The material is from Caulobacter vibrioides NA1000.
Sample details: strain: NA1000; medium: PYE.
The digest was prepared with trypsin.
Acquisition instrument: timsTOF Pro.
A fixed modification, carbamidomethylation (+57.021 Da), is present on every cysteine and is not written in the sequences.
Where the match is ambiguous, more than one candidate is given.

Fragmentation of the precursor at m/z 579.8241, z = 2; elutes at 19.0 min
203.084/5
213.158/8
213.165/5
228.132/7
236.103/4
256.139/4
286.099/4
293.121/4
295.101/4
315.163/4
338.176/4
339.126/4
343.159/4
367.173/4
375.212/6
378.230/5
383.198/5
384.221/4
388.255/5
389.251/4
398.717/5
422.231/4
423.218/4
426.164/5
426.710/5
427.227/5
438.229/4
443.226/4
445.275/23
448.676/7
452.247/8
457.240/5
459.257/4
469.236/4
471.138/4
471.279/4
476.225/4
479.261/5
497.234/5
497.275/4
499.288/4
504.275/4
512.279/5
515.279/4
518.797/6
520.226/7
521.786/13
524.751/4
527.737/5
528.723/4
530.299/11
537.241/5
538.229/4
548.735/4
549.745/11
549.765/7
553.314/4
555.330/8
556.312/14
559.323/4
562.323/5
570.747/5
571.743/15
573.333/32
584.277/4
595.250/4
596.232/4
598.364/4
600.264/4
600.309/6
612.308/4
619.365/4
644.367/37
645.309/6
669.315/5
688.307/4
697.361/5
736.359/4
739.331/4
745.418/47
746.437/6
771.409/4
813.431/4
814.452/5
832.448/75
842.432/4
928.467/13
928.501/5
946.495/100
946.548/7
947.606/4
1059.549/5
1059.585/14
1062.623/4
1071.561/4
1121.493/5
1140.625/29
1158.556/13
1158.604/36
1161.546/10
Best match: VLNSTAQGQLK
Assignment confidence: 99%
Formula: C49H87N15O17
Theoretical neutral mass: 1157.6404 Da
Error: -5.9 ppm
Matched intensity: 48%
Precursor neutral mass: 1157.634 Da
Peptide ends: one end was not made by the enzyme
Labelled peaks:
213.158	b2
228.132	internal LN
315.163	internal LNS
388.255	y3
427.227	internal QGQL
445.275	y4
497.275	b5-H2O
515.279	b5
521.786	y10-NH3++
530.299	y10++
556.312	y5-NH3
573.333	y5
644.367	y6
697.361	b7-NH3
745.418	y7
771.409	b8
814.452	y8-H2O
832.448	y8
946.495	y9
1059.585	y10